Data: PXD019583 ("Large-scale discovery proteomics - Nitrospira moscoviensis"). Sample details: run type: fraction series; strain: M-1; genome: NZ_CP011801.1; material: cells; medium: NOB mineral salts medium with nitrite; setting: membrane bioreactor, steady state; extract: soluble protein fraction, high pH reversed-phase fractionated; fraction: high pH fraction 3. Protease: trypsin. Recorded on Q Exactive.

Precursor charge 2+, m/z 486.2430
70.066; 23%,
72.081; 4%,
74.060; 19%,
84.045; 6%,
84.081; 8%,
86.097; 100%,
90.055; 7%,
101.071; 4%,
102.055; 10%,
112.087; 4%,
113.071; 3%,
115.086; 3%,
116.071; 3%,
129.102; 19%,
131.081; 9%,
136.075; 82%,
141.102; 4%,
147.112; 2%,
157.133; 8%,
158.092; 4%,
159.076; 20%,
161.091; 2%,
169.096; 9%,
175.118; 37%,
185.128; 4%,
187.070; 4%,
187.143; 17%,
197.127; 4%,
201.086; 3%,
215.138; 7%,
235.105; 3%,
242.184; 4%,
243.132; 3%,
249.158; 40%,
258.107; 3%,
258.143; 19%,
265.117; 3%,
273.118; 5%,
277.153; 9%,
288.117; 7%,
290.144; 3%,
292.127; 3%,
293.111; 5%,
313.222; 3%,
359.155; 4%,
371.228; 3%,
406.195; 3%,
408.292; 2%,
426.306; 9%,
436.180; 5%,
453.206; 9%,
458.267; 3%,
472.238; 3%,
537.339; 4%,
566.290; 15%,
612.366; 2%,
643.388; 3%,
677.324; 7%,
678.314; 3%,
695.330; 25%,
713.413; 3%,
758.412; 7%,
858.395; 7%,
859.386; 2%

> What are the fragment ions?
175.12,y1+ +R
290.14,y2+ +D
453.21,y3+ +Y
566.29,y4+ +I
695.33,y5+ +E
858.40,y6+ +Y
277.15,b2+ +LY
406.20,b3+ +E
158.09,y1-NH3+
273.12,y2-NH3+
436.18,y3-NH3+
677.32,y5-H2O+
249.16,a2+
215.14,EI-CO internal
243.13,EI internal
265.12,YE-CO internal
293.11,YE internal
84.05,imm(E-H2O)
86.10,imm(L/I)
102.06,imm(E)
112.09,imm(R-NH3)
136.08,imm(Y)

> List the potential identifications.
LYEIYDR (confident)

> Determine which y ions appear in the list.
y1, y2, y3, y4, y5 and y6.